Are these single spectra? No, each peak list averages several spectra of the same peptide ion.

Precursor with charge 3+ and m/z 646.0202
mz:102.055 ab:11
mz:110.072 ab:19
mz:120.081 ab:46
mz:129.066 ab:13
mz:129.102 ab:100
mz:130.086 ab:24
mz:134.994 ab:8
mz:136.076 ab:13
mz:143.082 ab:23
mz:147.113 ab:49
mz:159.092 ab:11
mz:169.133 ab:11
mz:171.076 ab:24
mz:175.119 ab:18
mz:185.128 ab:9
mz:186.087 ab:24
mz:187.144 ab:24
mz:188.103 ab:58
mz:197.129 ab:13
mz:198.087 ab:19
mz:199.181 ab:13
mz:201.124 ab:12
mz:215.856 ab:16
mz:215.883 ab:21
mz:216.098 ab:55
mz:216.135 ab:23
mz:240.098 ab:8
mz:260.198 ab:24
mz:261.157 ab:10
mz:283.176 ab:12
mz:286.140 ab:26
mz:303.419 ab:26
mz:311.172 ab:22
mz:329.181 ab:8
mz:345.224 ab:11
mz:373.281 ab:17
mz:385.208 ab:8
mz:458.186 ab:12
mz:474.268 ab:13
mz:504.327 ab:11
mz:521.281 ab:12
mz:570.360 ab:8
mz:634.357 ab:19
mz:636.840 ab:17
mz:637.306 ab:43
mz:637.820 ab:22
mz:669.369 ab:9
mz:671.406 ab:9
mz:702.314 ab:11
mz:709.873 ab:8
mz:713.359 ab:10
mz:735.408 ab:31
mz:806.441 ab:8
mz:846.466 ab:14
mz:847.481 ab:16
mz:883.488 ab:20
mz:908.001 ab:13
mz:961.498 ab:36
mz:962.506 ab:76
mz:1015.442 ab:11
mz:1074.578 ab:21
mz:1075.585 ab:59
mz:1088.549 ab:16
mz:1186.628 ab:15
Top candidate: GDLVSKPYIDITLNLM[Oxidation]K
Reliability: 0.90
Modified residues: oxidation on M16 | Share of listed intensity explained: 22% | Backbone bonds with an ion: 6 of 16 | Taxon: Escherichia coli
Explained peaks: y1-H2O at 129.102 | y1 at 147.113 | y6 at 735.408 | b3 at 286.140 | y1-NH3 at 130.086 | y5 at 634.357 | imm(Y) at 136.076 | y4 at 521.281 | y6-CH4SO at 671.406 | y5-CH4SO at 570.360 | b4 at 385.208

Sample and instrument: The analysed material came from Escherichia coli. Fragmentation: HCD.